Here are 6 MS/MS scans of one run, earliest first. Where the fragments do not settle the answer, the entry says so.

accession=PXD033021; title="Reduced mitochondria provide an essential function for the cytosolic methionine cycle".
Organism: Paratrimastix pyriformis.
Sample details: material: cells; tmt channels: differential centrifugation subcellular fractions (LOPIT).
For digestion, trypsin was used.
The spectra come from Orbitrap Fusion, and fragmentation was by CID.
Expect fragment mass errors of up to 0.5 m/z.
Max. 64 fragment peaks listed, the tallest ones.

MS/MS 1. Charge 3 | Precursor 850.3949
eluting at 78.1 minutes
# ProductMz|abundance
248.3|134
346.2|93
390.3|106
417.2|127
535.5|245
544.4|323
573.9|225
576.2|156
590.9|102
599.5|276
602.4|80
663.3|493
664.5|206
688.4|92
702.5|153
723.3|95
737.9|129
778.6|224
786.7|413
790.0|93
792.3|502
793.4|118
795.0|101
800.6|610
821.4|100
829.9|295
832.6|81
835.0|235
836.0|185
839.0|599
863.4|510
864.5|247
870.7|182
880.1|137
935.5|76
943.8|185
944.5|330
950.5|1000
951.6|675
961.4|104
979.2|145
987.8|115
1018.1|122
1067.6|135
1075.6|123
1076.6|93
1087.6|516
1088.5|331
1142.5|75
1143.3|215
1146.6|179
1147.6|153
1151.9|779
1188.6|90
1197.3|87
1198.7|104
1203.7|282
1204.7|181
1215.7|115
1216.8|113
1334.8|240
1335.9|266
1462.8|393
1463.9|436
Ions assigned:
y4 390.3
y5 +W 576.2
y6 +S 663.3
y7 +E 792.3
y8 +A 863.4
y9 +S 950.5
y10 +H 1087.6
y10(2+) 544.4
y11 +Q 1215.7
y13(2+) +GM 702.5
y14(2+) +A 737.9
y15(2+) +N 795.0
b6 832.6
b7 +E 961.4
b8 +N 1075.6
b9 +A 1146.6
b10 +G 1203.7
b11 +M 1334.8
b12 +Q 1462.8
b13(2+) +H 800.6
y11-18(2+) 599.5
b14-18(2+) 835.0
y17(3+) or b10(2+) 602.4
b17(2+) or y19(2+) 987.8
y6 isotope 664.5
y7 isotope 793.4
y8 isotope 864.5
y9 isotope 951.6
b8 isotope 1076.6
y10 isotope 1088.5
b9 isotope 1147.6
b10 isotope 1204.7
b12 isotope 1463.9
Assignment: (tmt)-Q(-nh3)AYAVSENAGMQHSAESWGTGR [low] / (tmt)-QAYAVSEN(-nh3)AGMQHSAESWGTGR [very low]

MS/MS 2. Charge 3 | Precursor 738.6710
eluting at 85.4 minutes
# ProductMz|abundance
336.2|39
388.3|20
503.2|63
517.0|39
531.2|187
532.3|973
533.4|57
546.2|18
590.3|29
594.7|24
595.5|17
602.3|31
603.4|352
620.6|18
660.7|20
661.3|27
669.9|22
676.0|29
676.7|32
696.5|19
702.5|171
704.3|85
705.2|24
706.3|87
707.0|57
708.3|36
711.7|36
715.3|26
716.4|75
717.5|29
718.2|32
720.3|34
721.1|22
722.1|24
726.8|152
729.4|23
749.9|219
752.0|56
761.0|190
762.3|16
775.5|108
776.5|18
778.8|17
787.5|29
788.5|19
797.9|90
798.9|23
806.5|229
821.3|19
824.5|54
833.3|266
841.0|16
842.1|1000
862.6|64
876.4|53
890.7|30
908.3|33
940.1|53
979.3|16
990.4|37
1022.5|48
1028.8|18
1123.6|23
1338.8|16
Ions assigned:
y2 +C(cam)R(cit) 336.2
y4 +PV 532.3
y5 +A 603.4
y6 +L 716.4
y7 +C(cam) 876.4
y8 +N 990.4
y12(2+) 720.3
b2 +(tmt)-C(cam)I 503.2
b3 +S 590.3
b4 +N 704.3
b5 +A 775.5
b6 +S 862.6
b7 +C(cam) 1022.5
b8 +T 1123.6
b10(2+) +TN 669.9
b11(2+) +C(cam) 749.9
b12(2+) +L 806.5
b13(2+) +A 842.1
b15(2+) +PV 940.1
b13-18(2+) or b13-17(2+) 833.3
y4 isotope 533.4
b4 isotope 705.2
y6 isotope 717.5
b5 isotope 776.5
Assignment: (tmt)-C(cam)ISNASC(cam)TTNC(cam)LAPVC(cam)R(cit) [high]
Modifications: a TMT 6/10/11-plex tag on the N-terminus, carbamidomethylation on C1, carbamidomethylation on C7, carbamidomethylation on C11, carbamidomethylation on C16 and citrullination on R17
Intensity explained: 69%

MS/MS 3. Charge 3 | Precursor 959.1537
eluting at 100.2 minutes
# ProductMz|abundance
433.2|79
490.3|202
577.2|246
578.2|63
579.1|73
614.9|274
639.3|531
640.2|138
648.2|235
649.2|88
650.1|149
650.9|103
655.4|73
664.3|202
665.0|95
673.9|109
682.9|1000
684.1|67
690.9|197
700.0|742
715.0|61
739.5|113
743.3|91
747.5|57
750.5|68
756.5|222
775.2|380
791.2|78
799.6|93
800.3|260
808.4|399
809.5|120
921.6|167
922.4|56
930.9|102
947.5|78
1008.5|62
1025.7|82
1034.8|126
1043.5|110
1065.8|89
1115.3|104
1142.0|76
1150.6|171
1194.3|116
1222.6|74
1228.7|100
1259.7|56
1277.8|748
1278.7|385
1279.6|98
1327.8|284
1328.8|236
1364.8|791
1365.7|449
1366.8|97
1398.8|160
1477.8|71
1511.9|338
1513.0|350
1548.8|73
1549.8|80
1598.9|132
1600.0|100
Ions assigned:
y2 +GK(tmt) 433.2
y3 +G 490.3
y4 +S 577.2
y5 +A 648.2
y6 +C(cam) 808.4
y7 +L 921.6
y8 +S 1008.5
y9 +G 1065.8
y11 +PD 1277.8
y11(2+) 639.3
y12 +S 1364.8
y12(2+) 682.9
y13 +I 1477.8
y14 +A 1548.8
y14(2+) 775.2
b10 1043.5
b12 +NA 1228.7
b12(2+) 614.9
b13 +V 1327.8
b13(2+) 664.3
b14 +A 1398.8
b14(2+) 700.0
b15 +I 1511.9
b15(2+) 756.5
b16 +S 1598.9
b16(2+) 800.3
b21(2+) 1034.8
y11-18 1259.7
b13-18(2+) 655.4
b14-18(2+) 690.9
b15-18(2+) 747.5
b16-18(2+) 791.2
y13(2+) or a8 739.5
b21-18(2+) or b10-18 1025.7
y4 isotope 578.2
y5 isotope 649.2
y6 isotope 809.5
y7 isotope 922.4
y11 isotope 1278.7
b13 isotope 1328.8
y12 isotope 1365.7
b15 isotope 1513.0
y14 isotope 1549.8
b16 isotope 1600.0
Assignment: TALEGHTGYINAVAISPDGSLC(cam)ASGGK(tmt) [very high]
Modifications: carbamidomethylation on C22 and a TMT 6/10/11-plex tag on K27
Intensity explained: 84%

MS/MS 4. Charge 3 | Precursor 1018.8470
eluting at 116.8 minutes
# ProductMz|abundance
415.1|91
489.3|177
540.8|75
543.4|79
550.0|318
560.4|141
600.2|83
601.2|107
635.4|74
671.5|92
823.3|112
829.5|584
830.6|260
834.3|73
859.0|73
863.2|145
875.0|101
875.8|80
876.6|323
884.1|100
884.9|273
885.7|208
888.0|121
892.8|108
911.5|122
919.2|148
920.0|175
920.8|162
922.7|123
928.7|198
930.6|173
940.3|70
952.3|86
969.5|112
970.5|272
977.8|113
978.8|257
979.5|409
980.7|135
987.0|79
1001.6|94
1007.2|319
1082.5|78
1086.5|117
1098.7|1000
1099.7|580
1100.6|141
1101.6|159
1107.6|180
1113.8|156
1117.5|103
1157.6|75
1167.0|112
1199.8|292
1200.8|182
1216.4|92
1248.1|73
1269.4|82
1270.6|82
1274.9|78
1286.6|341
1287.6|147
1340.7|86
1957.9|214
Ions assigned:
y2 +LK(tmt) 489.3
y3 +A 560.4
y6 +PAT 829.5
y7 +T 930.6
y8 +A 1001.6
y9 +P 1098.7
y9(2+) 550.0
y10 +T 1199.8
y17(2+) 884.9
y19(2+) +NA 977.8
b7 823.3
b9 +DY 1101.6
b11 +NA 1286.6
b17(2+) 892.8
b18(2+) +A 928.7
b19(2+) +T 978.8
b22(2+) +PAT 1113.8
y18-18(2+) 911.5
y21-18(2+) 1107.6
b11-17 1269.4
b17-18(2+) 884.1
y6 isotope 830.6
y9 isotope 1099.7
y10 isotope 1200.8
b11 isotope 1287.6
Assignment: EWTSGYVDYNAPAGTATATPATPATALK(tmt) [high]
Modifications: a TMT 6/10/11-plex tag on K28
Intensity explained: 55%

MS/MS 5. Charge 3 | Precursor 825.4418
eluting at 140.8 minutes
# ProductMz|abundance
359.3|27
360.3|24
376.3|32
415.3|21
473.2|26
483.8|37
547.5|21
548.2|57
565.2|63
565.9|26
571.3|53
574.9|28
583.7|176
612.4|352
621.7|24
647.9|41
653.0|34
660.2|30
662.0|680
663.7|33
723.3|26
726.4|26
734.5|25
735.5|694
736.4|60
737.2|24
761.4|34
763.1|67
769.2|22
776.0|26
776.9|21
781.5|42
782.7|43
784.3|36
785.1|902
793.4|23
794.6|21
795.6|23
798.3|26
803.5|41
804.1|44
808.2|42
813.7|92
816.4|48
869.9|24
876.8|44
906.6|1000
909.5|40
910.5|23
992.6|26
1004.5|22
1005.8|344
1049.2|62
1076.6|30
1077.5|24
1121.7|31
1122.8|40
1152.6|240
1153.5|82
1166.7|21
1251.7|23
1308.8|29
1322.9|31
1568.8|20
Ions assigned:
y3 +LAR 359.3
y8 906.6
y9 +V 1005.8
y10 +F 1152.6
y11 +V 1251.7
y12 +G 1308.8
b3 +(tmt)-LVE 571.3
b5 +PI 781.5
b6 +Q 909.5
b9 +GEA 1166.7
b9(2+) 583.7
b10(2+) +G 612.4
b11 +V 1322.9
b11(2+) 662.0
b12(2+) +F 735.5
b13 +V 1568.8
b13(2+) 785.1
b6 isotope 910.5
y10 isotope 1153.5
Assignment: (tmt)-LVEPIQGEAGVFVPDDGYLAR [high]
Modifications: a TMT 6/10/11-plex tag on the N-terminus
Intensity explained: 75%

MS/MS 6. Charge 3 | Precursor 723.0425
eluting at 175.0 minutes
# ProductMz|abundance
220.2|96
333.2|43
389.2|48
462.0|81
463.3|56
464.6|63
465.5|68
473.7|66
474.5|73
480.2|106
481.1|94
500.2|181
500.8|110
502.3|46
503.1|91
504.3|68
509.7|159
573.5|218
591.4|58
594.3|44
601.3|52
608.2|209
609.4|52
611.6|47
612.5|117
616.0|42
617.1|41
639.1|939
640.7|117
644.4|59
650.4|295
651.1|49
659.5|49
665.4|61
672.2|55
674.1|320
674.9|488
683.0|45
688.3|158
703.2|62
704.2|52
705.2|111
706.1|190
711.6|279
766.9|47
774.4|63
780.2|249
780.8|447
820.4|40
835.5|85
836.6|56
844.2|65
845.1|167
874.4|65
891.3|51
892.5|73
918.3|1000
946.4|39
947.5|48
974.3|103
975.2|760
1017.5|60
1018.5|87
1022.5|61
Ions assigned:
y2 +NS 220.2
y3 +I 333.2
y4 +F 480.2
y5 +Q 608.2
y7 +VL 820.4
y8 +A 891.3
y9 +M 1022.5
b4 659.5
b5 +D 774.4
b7 +AT 946.4
b8 +A 1017.5
b9(2+) +Q 573.5
b10(2+) +M 639.1
b11(2+) +A 674.1
b13(2+) +VL 780.8
b15(2+) +QF 918.3
b16(2+) +I 974.3
b14-18(2+) 835.5
Assignment: (tmt)-VAMQDATAQMAVLQFINS [high]
Modifications: a TMT 6/10/11-plex tag on the N-terminus
Intensity explained: 43%